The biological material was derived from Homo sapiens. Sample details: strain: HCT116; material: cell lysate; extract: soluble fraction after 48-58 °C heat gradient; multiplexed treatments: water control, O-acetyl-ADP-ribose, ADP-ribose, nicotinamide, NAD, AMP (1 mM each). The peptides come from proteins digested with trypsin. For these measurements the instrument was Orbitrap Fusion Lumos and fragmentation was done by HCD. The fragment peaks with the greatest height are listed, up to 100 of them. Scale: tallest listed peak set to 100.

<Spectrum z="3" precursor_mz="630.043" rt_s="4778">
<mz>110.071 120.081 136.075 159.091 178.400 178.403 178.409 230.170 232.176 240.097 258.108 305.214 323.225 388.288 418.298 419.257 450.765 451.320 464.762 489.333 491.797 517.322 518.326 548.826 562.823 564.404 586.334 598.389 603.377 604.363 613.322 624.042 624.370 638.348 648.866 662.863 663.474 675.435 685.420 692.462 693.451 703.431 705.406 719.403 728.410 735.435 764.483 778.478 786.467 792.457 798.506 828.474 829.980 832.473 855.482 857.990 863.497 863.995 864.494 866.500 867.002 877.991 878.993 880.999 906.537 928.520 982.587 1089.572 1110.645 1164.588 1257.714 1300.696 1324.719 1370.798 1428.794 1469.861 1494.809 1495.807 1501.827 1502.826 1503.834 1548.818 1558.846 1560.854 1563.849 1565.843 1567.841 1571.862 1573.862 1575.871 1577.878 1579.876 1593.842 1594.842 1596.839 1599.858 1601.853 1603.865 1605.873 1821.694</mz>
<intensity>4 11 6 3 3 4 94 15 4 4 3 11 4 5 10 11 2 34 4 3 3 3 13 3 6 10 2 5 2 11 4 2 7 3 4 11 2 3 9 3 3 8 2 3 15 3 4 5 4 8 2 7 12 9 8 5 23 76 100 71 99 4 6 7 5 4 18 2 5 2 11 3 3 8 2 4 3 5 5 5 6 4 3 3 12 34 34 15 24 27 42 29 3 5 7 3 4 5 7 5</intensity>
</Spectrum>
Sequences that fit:
1. [TMTpro]-NVIFQPVAELK[TMTpro] + a sodium ion in place of a proton (+21.982 Da) (site open) (confidence 40%)
Neutral mass: 1887.107 Da
Explained peaks: {"451.320": "y(1)", "982.587": "y(6)", "518.326": "b(2)", "305.214": "whole tag", "1257.714": "y(8)", "120.081": "imm(F)", "419.257": "b(1)", "564.404": "y(2)", "1370.798": "y(9)", "624.370": "prec-NH3+++", "906.537": "b(5)", "778.478": "b(4)", "1110.645": "y(7)", "786.467": "y(4)", "1469.861": "y(10)", "735.435": "y(10)++", "1324.719": "b(9)", "491.797": "y(6)++", "624.042": "prec-H2O+++"}